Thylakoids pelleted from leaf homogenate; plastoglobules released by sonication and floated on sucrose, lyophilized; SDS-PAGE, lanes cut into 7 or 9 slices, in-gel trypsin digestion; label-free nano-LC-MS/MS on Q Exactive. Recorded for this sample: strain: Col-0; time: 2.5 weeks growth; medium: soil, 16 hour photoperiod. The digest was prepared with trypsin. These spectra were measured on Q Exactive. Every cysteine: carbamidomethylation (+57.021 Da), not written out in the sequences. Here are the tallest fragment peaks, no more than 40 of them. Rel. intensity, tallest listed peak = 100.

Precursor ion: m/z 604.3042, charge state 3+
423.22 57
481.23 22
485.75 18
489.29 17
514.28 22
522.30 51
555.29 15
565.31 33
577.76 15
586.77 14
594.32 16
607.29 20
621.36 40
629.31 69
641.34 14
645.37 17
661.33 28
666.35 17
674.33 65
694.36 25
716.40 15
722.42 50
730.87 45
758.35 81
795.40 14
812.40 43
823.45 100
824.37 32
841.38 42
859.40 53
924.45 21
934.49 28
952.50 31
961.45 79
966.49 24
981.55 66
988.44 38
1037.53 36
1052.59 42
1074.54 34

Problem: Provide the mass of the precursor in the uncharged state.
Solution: Subtract 1.00728 from the m/z and multiply the result by 3: 1809.891 Da.

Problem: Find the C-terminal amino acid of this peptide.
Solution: K, lysine.

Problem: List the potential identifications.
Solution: M[Oxidation]RPLDETETTVVFEK
Certainty: 99%

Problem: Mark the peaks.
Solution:
423.22 y3
514.28 b4
522.30 y4
555.29 y14(3+)
565.31 b5-CH4SO
586.77 b10-H2O(2+)
621.36 y5
629.31 b5
694.36 b6-CH4SO
722.42 y6
758.35 b6
795.40 b7-CH4SO
823.45 y7
841.38 b7-H2O
859.40 b7
924.45 b8-CH4SO
934.49 y8-H2O
952.50 y8
988.44 b8